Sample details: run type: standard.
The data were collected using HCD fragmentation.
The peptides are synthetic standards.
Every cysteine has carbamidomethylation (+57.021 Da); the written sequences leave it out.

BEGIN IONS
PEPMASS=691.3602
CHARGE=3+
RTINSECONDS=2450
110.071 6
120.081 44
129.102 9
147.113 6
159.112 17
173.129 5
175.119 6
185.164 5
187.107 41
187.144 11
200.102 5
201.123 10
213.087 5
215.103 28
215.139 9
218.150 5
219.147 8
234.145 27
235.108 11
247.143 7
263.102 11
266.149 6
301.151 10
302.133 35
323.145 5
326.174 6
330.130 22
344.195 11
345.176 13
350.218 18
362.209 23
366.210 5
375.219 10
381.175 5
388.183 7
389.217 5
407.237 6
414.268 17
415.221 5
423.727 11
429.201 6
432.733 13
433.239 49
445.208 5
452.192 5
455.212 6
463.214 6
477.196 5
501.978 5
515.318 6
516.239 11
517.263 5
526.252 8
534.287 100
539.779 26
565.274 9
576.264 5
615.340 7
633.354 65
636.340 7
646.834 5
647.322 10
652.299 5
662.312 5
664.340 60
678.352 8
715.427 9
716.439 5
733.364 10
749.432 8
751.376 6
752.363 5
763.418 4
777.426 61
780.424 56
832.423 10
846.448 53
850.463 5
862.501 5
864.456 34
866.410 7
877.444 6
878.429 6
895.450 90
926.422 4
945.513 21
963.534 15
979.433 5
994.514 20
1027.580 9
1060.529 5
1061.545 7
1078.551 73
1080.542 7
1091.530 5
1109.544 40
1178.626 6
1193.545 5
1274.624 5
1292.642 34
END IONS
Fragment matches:
147.11 → y1
234.15 → y2
433.24 → y4
534.29 → y5
633.35 → y6
780.42 → y7
895.45 → y8
994.51 → y9
1109.54 → y10
350.22 → b3
407.24 → b4
664.34 → b6
777.43 → b7
389.22 → b7++
864.46 → b8
432.73 → b8++
963.53 → b9
1078.55 → b10
539.78 → b10++
1292.64 → b12
129.10 → y1-H2O
344.20 → y3-H2O
345.18 → y3-NH3
517.26 → y5-NH3
615.34 → y6-H2O
877.44 → y8-H2O
878.43 → y8-NH3
1091.53 → y10-H2O
846.45 → b8-H2O
423.73 → b8-H2O++
945.51 → b9-H2O
1274.62 → b12-H2O
185.16 → a2
749.43 → a7
159.11 → int. SV-CO
173.13 → int. IS-CO
187.11 → int. SV
200.10 → int. AQ
201.12 → int. IS
215.10 → int. VD
219.15 → int. FV-CO
235.11 → int. DF-CO
247.14 → int. FV
263.10 → int. DF
301.15 → int. TAQ
302.13 → int. SVD
323.15 → int. HGQ
330.13 → int. DVD
388.18 → int. TAQS
415.22 → int. ISVD
429.20 → int. VDVD
477.20 → int. DVDF
110.07 → immonium H
120.08 → immonium F
Candidates:
1. VLHGQEISVDVDFVTAQSK 0.99
Modifications: none | Formula: C91H146N24O31 | Calculated mass: 2071.0586 Da | Mass error: +0.1 ppm | Share of listed intensity explained: 79% | Bond coverage: 14 of 18 | Residues whose order the peaks leave open: V1-H3, Q5-E6, A16-Q17